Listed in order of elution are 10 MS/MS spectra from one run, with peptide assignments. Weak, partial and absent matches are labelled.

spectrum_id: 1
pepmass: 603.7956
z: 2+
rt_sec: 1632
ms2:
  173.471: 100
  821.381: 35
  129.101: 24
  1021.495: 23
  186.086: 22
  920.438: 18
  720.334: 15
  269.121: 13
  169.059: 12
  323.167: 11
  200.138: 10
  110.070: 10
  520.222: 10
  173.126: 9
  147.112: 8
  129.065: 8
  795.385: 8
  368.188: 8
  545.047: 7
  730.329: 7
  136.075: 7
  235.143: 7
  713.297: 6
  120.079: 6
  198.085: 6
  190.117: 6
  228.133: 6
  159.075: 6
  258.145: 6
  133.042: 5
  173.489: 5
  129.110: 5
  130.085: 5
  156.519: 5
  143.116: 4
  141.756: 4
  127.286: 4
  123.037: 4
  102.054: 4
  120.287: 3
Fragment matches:
147.112,y1+ +K
520.222,y4+ +DEE
720.334,y6+ +TV
821.381,y7+ +T
1021.495,y9+ +TV
186.086,b2+ +GQ
129.101,y1-H2O+
130.085,y1-NH3+
258.145,y2-H2O+
169.059,b2-NH3+
269.121,b3-H2O+
368.188,b4-H2O+
102.054,E immonium
Assignment: GQTVTTVDEEK 99%
Calculated monoisotopic mass: 1205.5776 Da
Error: -0.8 ppm
Order taken from the database: G1-Q2, T3-V4, T6-V7, D8-E10

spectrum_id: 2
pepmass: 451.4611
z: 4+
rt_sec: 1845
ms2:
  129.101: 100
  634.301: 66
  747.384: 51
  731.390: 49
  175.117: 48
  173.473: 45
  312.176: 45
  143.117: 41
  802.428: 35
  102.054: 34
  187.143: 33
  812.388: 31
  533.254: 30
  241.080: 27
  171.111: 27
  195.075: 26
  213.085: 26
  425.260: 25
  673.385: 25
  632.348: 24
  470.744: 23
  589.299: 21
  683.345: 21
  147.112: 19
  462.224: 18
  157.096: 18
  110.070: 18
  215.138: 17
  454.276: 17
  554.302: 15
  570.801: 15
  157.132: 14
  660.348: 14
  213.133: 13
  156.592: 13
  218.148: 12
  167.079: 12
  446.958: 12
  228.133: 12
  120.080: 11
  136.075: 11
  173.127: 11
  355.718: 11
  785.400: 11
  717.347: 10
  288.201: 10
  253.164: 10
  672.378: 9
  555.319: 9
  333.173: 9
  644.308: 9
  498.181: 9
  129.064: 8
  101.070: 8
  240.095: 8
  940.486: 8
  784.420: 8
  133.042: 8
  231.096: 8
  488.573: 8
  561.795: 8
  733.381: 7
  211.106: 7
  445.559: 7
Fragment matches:
175.117,y1+ +R
312.176,y2+ +H
156.592,y2++
425.260,y3+ +L
213.133,y3++
554.302,y4+ +E
683.345,y5+ +E
812.388,y6+ +E
940.486,y7+ +K
470.744,y7++
570.801,y9++ +SL
333.173,y5-H2O++
561.795,y9-H2O++
240.095,b2-H2O+
241.080,b2-NH3+
498.181,b4-H2O+
101.070,a1+
446.958,parent-H2O++++
102.054,E immonium
110.070,H immonium
Assignment: QEEEM(+15.99)SLKEEELHR 99%
Calculated monoisotopic mass: 1801.8152 Da
Error: +0.0 ppm
Order taken from the database: Q1-M5, S6-L7

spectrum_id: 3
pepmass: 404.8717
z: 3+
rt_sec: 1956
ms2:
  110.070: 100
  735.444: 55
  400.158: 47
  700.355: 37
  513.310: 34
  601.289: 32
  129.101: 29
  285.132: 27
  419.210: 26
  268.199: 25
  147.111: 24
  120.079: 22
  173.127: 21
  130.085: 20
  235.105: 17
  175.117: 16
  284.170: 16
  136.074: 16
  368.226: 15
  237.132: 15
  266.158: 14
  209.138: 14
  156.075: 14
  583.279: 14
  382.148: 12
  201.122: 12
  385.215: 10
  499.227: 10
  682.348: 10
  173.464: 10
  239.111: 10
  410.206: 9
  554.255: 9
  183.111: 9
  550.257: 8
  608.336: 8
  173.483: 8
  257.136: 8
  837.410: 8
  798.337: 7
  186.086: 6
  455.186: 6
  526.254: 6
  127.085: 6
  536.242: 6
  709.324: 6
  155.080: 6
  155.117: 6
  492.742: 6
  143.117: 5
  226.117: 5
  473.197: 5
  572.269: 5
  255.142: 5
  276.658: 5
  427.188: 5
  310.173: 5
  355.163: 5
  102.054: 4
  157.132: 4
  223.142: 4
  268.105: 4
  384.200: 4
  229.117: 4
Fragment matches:
147.111,y1+ +K
284.170,y2+ +H
385.215,y3+ +T
601.289,y5+ +SE
700.355,y6+ +V
837.410,y7+ +H
419.210,y7++
492.742,y8++ +F
550.257,y9++ +D
229.117,b2+ +LD
129.101,y1-H2O+
130.085,y1-NH3+
266.158,y2-H2O+
583.279,y5-H2O+
682.348,y6-H2O+
410.206,y7-H2O++
201.122,a2+
384.200,internal FHV
400.158,internal DFH
455.186,internal SETH
499.227,internal DFHV
102.054,E immonium
110.070,H immonium
120.079,F immonium
Assignment: LDFHVSETHK 99%
Calculated monoisotopic mass: 1211.5935 Da
Error: -0.2 ppm
Order taken from the database: S6-E7

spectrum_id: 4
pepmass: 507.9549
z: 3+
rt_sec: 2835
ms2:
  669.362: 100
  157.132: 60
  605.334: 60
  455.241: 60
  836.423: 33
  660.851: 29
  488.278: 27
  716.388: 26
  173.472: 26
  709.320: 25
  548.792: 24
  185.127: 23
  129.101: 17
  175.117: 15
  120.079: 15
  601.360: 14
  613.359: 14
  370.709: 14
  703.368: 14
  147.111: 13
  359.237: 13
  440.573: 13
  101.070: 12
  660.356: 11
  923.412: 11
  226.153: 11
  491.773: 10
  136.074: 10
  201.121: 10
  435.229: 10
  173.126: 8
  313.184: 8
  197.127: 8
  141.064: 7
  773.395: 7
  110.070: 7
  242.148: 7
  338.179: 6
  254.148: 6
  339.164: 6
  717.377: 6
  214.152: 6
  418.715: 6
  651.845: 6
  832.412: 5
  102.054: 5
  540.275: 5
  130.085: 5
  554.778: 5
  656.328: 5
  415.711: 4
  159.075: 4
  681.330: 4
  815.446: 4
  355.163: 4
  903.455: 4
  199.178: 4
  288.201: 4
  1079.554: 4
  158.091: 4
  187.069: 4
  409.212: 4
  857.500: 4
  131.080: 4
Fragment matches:
175.117,y1+ +R
370.709,y6++
435.229,y7++ +E
491.773,y8++ +L
548.792,y9++ +N
605.334,y10++ +L
669.362,y11++ +Q
185.127,b2+ +AI
313.184,b3+ +Q
158.091,y1-NH3+
1079.554,y9-NH3+
540.275,y9-NH3++
660.356,y11-H2O++
660.851,y11-NH3++
157.132,a2+
214.152,internal IQ-CO
242.148,internal IQ
101.070,Q immonium
102.054,E immonium
Assignment: AIQLNLEQRPSPR 99%
Calculated monoisotopic mass: 1520.8423 Da
Error: +0.4 ppm
Order taken from the database: A1-I2, Q8-P12

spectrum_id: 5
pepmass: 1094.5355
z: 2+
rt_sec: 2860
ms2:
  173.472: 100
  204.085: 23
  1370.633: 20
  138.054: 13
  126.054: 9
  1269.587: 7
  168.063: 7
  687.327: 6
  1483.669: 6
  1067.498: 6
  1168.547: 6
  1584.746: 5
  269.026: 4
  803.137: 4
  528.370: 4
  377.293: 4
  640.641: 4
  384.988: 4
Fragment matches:
1067.498,y9+
1168.547,y10+ +T
1269.587,y11+ +T
1370.633,y12+ +T
687.327,b7-H2O+
Assignment: SVTSTQTITTTTTETTQMQK 60%

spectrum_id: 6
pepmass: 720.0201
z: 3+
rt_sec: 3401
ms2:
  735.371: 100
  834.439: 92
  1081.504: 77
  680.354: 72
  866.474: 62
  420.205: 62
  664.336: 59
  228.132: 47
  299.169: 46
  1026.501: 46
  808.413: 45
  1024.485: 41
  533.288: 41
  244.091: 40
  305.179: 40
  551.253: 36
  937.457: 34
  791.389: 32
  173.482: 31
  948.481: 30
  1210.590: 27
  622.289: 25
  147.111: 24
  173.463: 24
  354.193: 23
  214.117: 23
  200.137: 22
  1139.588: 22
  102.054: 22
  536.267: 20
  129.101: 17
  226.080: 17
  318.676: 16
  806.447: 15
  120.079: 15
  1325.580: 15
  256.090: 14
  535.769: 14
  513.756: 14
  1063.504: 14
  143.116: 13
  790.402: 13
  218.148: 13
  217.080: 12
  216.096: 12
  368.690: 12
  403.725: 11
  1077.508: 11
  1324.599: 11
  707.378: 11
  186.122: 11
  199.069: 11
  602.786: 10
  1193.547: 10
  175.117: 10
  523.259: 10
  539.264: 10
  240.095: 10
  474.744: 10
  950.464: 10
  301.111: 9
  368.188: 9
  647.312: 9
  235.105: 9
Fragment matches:
147.111,y1+ +K
218.148,y2+ +A
305.179,y3+ +S
420.205,y4+ +D
533.288,y5+ +I
680.354,y6+ +F
808.413,y7+ +Q
937.457,y8+ +E
1024.485,y9+ +S
1081.504,y10+ +G
1324.599,y12+ +NE
551.253,b5+
664.336,b6+ +I
735.371,b7+ +A
368.188,b7++
834.439,b8+ +V
948.481,b9+ +N
474.744,b9++
539.264,b10++ +E
129.101,y1-H2O+
200.137,y2-H2O+
790.402,y7-H2O+
791.389,y7-NH3+
1063.504,y10-H2O+
647.312,b6-NH3+
143.116,a2+
523.259,a5+
707.378,a7+
806.447,a8+
186.122,internal VN-CO
199.069,internal SE-H2O
214.117,internal VN
216.096,internal NE-CO
217.080,internal SE
226.080,internal NE-H2O
228.132,internal NI
244.091,internal NE
299.169,internal NIA
301.111,internal NEG
102.054,E immonium
120.079,F immonium
Assignment: LGEHNIAVNEGSEQFIDSAK 99%
Calculated monoisotopic mass: 2157.0338 Da
Error: +2.2 ppm
Order taken from the database: L1-N5

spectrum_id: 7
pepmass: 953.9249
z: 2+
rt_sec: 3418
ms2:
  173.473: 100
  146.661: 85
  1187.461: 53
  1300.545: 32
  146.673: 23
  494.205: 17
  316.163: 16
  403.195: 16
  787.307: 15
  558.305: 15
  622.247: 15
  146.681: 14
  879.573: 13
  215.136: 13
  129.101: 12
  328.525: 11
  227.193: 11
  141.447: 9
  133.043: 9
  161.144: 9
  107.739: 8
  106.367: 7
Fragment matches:
622.247,y5+
1187.461,y10+
1300.545,y11+ +L
494.205,b4+
129.101,y1-H2O+
316.163,b3-H2O+
133.043,C(cam) immonium
Assignment: FSVC(+57.02)ILGDQQHC(+57.02)DEAK 90%
Calculated monoisotopic mass: 1905.8349 Da
Error: +0.2 ppm
Order taken from the database: F1-C4, G7-H11, C12-K16

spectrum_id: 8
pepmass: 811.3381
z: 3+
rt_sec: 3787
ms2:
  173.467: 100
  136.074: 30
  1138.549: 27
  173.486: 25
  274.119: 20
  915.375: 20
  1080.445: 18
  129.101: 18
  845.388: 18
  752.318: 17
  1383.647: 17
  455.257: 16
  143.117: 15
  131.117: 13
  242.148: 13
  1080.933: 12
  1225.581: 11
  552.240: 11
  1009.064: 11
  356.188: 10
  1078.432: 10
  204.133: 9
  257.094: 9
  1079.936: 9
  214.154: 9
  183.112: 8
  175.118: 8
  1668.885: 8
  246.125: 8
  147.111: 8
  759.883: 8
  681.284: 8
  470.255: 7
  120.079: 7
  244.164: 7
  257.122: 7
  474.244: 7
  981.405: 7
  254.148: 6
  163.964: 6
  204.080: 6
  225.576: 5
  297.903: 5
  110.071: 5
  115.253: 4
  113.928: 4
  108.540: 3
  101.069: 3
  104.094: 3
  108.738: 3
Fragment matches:
147.111,y1+ +K
204.133,y2+ +G
552.240,y5+ +SC(+57.02)T
681.284,y6+ +E
752.318,y7+ +A
915.375,y8+ +Y
1078.432,y9+ +Y
1079.936,y18++
274.119,b2+ +LC(+57.02)
129.101,y1-H2O+
246.125,a2+
101.069,Q immonium
110.071,H immonium
120.079,F immonium
136.074,Y immonium
1080.445,y18++ isotope
Assignment: LC(+57.02)AQMFEHSSYYYAESC(+57.02)TGK 90%
Calculated monoisotopic mass: 2430.9919 Da
Error: +0.2 ppm
Order taken from the database: L1-C2, A3-Y11, S16-T18

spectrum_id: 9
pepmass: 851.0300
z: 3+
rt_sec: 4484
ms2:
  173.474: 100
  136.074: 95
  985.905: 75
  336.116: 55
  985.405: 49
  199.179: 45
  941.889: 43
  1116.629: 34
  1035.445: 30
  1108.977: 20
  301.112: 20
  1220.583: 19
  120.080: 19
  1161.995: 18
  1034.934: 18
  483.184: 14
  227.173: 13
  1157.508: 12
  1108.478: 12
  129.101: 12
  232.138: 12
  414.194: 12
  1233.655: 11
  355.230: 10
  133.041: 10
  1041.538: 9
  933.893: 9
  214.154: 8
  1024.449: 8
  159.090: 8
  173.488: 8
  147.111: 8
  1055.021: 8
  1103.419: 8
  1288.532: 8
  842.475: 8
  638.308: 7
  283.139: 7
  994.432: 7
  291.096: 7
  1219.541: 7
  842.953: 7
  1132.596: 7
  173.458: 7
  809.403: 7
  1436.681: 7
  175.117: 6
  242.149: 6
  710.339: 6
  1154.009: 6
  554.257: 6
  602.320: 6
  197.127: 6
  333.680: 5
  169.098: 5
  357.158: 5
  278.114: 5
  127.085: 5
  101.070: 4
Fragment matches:
147.111,y1+ +K
1024.449,y8+
941.889,y15++
985.405,y16++ +S
1034.934,y17++ +V
1108.478,y18++ +F
336.116,b3+ +DGY
483.184,b4+ +F
129.101,y1-H2O+
357.158,internal PC(+57.02)V
120.080,F immonium
133.041,C(cam) immonium
136.074,Y immonium
985.905,y16++ isotope
1108.977,y18++ isotope
Assignment: DGYFVSPC(+57.02)VLDNC(+57.02)RDDMTC(+57.02)VK 90%
Calculated monoisotopic mass: 2550.0648 Da
Error: +1.3 ppm
Order taken from the database: D1-Y3, P7-C13, R14-V20

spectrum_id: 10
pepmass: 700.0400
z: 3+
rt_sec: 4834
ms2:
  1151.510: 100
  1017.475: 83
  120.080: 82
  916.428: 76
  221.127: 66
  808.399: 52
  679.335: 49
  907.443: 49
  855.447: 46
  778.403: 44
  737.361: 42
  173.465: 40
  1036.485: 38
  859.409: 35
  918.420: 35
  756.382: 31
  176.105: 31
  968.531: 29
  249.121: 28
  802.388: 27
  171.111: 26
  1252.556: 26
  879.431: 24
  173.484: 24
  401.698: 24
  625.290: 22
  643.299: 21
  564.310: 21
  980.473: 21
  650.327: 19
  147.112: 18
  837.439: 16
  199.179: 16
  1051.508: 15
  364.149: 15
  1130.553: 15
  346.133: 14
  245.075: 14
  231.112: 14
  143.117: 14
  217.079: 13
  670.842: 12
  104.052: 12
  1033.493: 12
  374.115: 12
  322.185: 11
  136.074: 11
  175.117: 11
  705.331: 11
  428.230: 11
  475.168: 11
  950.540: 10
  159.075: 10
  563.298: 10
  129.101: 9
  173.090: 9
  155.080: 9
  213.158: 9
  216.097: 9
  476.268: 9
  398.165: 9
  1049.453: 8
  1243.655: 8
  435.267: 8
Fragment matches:
147.112,y1+ +K
705.331,y6+
802.388,y7+ +P
401.698,y7++
859.409,y8+ +G
916.428,y9+ +G
1017.475,y10+ +T
1130.553,y11+ +I
643.299,b6+
756.382,b7+ +L
855.447,b8+ +V
968.531,b9+ +L
129.101,y1-H2O+
398.165,b4-H2O+
625.290,b6-H2O+
837.439,b8-H2O+
159.075,a2+
216.097,internal TGG
Assignment: EGTQQVLVLITGGPSQDEVK 99%
Calculated monoisotopic mass: 2097.0954 Da
Error: +1.3 ppm
Order taken from the database: E1-V6, S15-V19
Another precursor seems to contribute: FTDEEVDELFR, charge 2, m/z 700.32; its peaks: y1+ 175.117, b2+ 249.121, y2+ 322.185, b3+ 364.149, y3+ 435.267, y4+ 564.310, y5+ 679.335, y6+ 778.403, y7+ 907.443, y8+ 1036.485, y9+ 1151.510, y10+ 1252.556

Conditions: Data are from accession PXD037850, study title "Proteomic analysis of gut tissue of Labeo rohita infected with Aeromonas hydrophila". The sample was sourced from Labeo rohita. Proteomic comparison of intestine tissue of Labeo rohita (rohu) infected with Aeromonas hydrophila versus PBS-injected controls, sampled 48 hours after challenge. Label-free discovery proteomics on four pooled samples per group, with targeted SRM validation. The sample: material: intestine tissue; treatment: vehicle (PBS injection); time: 48 hours post infection. The peptides come from proteins digested with trypsin. Instrument: Orbitrap Fusion, HCD.